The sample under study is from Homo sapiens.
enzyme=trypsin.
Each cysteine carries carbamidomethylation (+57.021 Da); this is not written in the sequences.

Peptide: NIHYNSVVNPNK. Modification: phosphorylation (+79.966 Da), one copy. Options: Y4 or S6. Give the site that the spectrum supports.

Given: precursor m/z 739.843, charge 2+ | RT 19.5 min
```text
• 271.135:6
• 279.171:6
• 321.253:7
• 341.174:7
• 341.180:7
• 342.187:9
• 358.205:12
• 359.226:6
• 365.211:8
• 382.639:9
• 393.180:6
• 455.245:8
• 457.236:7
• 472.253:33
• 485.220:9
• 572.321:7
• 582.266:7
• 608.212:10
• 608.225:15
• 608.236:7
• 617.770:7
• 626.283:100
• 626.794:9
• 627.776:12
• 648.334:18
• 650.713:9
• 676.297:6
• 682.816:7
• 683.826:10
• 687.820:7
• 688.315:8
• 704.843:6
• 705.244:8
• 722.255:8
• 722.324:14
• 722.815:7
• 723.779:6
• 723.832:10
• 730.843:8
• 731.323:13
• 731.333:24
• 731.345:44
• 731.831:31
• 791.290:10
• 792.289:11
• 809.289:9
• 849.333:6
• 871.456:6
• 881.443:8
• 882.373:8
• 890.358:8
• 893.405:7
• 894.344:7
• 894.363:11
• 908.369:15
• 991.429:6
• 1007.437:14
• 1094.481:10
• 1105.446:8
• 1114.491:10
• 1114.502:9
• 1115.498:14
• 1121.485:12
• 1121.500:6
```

Checked against b4 at 608.225, b5 at 722.255 and y8 at 871.456: Y4 fits, no fit for S6. Position of the modification: Y4. Written out: NIHY[Phospho]NSVVNPNK.

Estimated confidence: confident
Ion assignments:
  358.21 y3
  472.25 y4
  871.46 y8
  1114.49 y9
  626.28 y10++
  682.82 y11++
  608.23 b4
  722.26 b5
  809.29 b6
  908.37 b7
  1007.44 b8
  1121.49 b9
  341.18 y3-NH3
  617.77 y10-NH3++
  705.24 b5-NH3
  791.29 b6-H2O
  890.36 b7-H2O
  730.84 p-H2O++
  731.33 p-NH3++
  731.83 p-NH3++ M+1
  1115.50 y9 M+1